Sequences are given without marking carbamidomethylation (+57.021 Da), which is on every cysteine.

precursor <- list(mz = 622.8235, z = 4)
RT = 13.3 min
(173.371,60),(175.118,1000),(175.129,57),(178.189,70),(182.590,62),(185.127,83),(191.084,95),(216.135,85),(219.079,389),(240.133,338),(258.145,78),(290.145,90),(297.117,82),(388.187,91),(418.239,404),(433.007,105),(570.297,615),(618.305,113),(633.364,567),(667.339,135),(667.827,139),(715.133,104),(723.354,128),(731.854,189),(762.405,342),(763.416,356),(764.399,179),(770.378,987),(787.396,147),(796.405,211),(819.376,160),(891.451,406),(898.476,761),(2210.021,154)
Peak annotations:
  175.12 y1
  290.15 y2
  418.24 y3
  633.36 y5
  762.41 y6
  891.45 y7
  667.34 y11^2
  731.85 y12^2
  185.13 b2
  570.30 b5
  770.38 b7
  898.48 b8
  723.35 y12-NH3^2
  787.40 y13-NH3^2
  216.14 int SK
  240.13 int EK-H2O
  258.15 int EK
Call: IANRDAEKKEGQEKEESKKDR
P(correct): 99%
Elemental formula: C101H174N34O39; Calculated monoisotopic mass: 2487.2677 Da; Bond coverage: 12 of 20; Source protein: 26S proteasome non-ATPase regulatory subunit 7 (PSMD7, P51665); Protein positions: 280-300; Residues the ladder does not order: I1-A2, N3-D5, A6-E7, G11-K14, S17-K18

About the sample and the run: The sample was taken from Homo sapiens. The sample: material: cultured cells; fraction: HILIC fraction 14. The peptides come from proteins digested with trypsin. Ions fragmented via HCD.